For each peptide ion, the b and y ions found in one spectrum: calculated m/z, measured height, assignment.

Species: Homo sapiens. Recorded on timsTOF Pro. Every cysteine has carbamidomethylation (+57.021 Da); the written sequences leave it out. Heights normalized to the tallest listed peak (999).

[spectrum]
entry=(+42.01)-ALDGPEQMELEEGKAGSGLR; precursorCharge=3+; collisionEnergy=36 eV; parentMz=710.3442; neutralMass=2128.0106
Ion m/z,I(rel),Ion
342.17,449,b3+
489.28,999,y5+
560.32,539,y6+
623.33,437,y12++
688.85,670,y13++
745.43,132,y8+
752.87,455,y14++
785.36,275,b14++
817.40,389,y15++
894.43,245,y17++
951.95,108,y18++
1003.52,251,y10+
1116.60,150,y11+
1376.68,60,y13+

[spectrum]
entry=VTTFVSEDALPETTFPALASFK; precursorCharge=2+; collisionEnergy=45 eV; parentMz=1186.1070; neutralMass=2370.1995
Ion m/z,I(rel),Ion
381.21,953,y3+
449.24,884,b4+
452.25,838,y4+
548.31,517,b5+
635.34,586,b6+
636.37,115,y6+
733.42,505,y7+
764.38,425,b7+
879.41,873,b8+
880.49,620,y8+
950.45,333,b9+
1063.53,999,b10+
1289.63,551,b12+
1308.68,574,y12+
1421.77,413,y13+

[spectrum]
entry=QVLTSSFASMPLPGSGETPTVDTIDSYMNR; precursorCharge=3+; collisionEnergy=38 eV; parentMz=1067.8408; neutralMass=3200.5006
Ion m/z,I(rel),Ion
583.27,731,y4+
670.30,463,y5+
706.33,724,y12++
756.85,141,y13++
763.40,456,b7+
785.32,275,y6+
834.44,362,b8+
849.89,288,y15++
898.41,523,y7+
921.47,590,b9+
970.44,322,y18++
999.46,784,y8+
1052.51,275,b10+
1075.51,154,y20++
1114.48,422,y9+
1141.03,134,y21++
1262.64,999,b12+
1411.65,490,y12+
1416.72,261,b14+

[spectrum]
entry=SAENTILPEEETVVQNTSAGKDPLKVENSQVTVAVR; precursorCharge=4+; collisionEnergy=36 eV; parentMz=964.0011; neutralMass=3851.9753
Ion m/z,I(rel),Ion
288.12,583,b3+
402.16,557,b4+
503.21,760,b5+
616.29,583,b6+
729.38,999,b7+

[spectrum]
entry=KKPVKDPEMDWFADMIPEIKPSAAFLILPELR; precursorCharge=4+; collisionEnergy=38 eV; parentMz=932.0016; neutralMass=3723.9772
Ion m/z,I(rel),Ion
514.30,812,y4+
627.38,877,y5+
677.84,999,b11++
696.44,609,b6+
740.47,942,y6+
751.38,690,b12++
786.90,747,b13++
844.41,853,b14++
853.55,455,y7+
897.53,796,y16++
909.93,536,b15++
922.54,536,b8+
954.07,658,y17++
966.47,779,b16++
1019.59,634,y18++
1077.11,390,y19++
1079.52,585,b18++
1112.62,593,y20++
1186.16,682,y21++
1326.78,577,y12+

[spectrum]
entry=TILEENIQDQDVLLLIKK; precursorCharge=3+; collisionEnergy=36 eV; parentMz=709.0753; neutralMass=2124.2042
Ion m/z,I(rel),Ion
215.14,787,b2+
275.21,875,y2+
388.29,80,y3+
501.38,999,y4+
614.46,177,y5+
727.54,637,y6+
813.44,575,b7+
826.61,477,y7+
834.98,477,y14++
899.50,849,y15++
941.64,813,y8+
956.04,663,y16++
1056.52,80,b9+
1069.70,327,y9+